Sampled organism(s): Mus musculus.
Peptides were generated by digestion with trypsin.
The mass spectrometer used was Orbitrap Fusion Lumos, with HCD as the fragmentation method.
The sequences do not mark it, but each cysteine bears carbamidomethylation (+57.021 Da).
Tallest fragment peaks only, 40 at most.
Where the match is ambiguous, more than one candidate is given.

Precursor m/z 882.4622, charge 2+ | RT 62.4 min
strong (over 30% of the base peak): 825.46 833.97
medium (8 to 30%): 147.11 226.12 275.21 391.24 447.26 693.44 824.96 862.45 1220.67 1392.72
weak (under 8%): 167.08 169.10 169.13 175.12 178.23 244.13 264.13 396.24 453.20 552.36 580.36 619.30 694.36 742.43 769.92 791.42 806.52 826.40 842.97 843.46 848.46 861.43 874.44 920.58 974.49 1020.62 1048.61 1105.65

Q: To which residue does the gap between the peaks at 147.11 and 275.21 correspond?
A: The separation is 128.10, consistent with lysine (K) at residue mass 128.09.

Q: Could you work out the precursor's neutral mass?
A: 1762.910 Da, where the mass equals 2 times (m/z − 1.00728).

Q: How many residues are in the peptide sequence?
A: The peptide is 16 residues long.

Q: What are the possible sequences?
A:
#1 RGIS[Phospho]ALLLNQGNGDKK	almost certain, 99%

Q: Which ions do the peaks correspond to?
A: 147.11 y1, 275.21 y2, 396.24 b4-H3PO4, 447.26 y4, 580.36 b6-H3PO4, 693.44 b7-H3PO4, 791.42 b7, 806.52 b8-H3PO4, 920.58 b9-H3PO4, 1048.61 b10-H3PO4, 1105.65 b11-H3PO4

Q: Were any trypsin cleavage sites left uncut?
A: No cut occurred after R1 and K15, so the count is 2.

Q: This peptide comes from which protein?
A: Sodium/calcium exchanger 2 (Slc8a2, Q8K596), residues 619 to 634; number of other genes with the same peptide: 1.

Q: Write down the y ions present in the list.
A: y1, y2 and y4.

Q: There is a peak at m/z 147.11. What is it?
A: The peak at m/z 147.11 belongs to y1, i.e. the last residue (K), charge 1+.